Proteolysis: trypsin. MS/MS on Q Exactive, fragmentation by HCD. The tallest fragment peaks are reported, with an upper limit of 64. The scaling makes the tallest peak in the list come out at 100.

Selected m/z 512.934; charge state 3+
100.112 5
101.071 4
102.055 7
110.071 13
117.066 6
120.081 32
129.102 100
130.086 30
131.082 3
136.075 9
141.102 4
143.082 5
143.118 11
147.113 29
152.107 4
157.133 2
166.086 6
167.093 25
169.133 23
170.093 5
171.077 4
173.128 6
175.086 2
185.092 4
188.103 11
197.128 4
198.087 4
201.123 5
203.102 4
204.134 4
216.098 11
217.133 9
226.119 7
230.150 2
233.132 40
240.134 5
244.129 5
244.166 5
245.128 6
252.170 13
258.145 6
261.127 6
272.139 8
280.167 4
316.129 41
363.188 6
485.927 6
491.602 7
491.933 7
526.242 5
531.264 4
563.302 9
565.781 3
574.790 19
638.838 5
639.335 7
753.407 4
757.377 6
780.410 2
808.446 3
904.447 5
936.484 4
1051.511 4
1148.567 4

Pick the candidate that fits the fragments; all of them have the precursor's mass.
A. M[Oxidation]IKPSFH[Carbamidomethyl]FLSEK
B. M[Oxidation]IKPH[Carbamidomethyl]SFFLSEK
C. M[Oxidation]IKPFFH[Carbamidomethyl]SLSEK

Result: C, M[Oxidation]IKPFFH[Carbamidomethyl]SLSEK. Matched b and y ion counts: 8 for A, 8 for B and 12 for C.

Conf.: 90%
Assigned peaks: 102.055 = immonium E, 110.071 = immonium H, 120.081 = immonium F, 129.102 = y1-H2O, 130.086 = y1-NH3, 147.113 = y1, 197.128 = b2-CH4SO, 233.132 = a2, 258.145 = y2-H2O, 261.127 = b2, 363.188 = y3, 491.602 = precursor-CH4SO³⁺, 491.933 = precursor-CH4SO³⁺ M+1, 531.264 = b8²⁺, 563.302 = y5, 565.781 = y9-H2O²⁺, 574.790 = y9²⁺, 638.838 = y10²⁺, 639.335 = y10²⁺ M+1, 757.377 = y6, 780.410 = b6, 904.447 = y7, 1051.511 = y8, 1148.567 = y9